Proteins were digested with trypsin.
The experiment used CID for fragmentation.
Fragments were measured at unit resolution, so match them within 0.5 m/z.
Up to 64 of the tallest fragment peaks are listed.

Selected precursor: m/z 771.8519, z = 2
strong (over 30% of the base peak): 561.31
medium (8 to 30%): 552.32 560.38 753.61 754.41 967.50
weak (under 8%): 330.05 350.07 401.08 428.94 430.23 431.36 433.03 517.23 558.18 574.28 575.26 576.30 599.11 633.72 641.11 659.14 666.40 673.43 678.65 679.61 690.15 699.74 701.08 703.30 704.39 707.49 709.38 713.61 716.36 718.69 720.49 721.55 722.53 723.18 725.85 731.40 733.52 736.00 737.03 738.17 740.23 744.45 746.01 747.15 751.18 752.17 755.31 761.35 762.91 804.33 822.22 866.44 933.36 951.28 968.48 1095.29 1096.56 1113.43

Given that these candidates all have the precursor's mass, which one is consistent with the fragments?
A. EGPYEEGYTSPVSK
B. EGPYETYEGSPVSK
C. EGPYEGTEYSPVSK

B

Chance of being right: 99%
Peak assignments: y4 at 430.23 | y4 isotope at 431.36 | b5-H2O at 558.18 | y6 at 574.28 | y6 isotope at 575.26 | b5 at 576.30 | y7 at 703.30 | y8 at 866.44 | y9 at 967.50 | y9 isotope at 968.48 | y10 at 1096.56 | b10 at 1113.43